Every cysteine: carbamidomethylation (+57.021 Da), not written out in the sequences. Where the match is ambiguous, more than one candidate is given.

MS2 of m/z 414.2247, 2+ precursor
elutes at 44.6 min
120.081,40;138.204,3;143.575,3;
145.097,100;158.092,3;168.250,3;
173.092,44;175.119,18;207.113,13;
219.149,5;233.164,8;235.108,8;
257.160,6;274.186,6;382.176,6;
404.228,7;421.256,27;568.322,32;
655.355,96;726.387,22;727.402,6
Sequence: TASFFVR, very strong, 99%
Calculated monoisotopic mass: 826.4337 Da | Protein match: Arachidonate 12-lipoxygenase, 12R-type (ALOX12B, O75342) | Protein's organism: Homo sapiens | Neutral mass: 826.435 Da | Order not shown by the fragments: none
Peaks accounted for:
Imm-F 120.081
a2+ 145.097
y1-NH3+ 158.092
b2+ 173.092
y1+ 175.119
internal-SF-CO 207.113
internal-SF 235.108
y2-NH3+ 257.160
y2+ 274.186
internal-SFF 382.176
y3-NH3+ 404.228
y3+ 421.256
y4+ 568.322
y5+ 655.355
y6+ 726.387

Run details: The biological material was derived from Homo sapiens. Recorded for this sample: material: laser-microdissected kidney biopsy tissue (FFPE); clinical group: idiopathic nephrotic syndrome. Digest: trypsin. These are HCD spectra acquired on Orbitrap Exploris 480.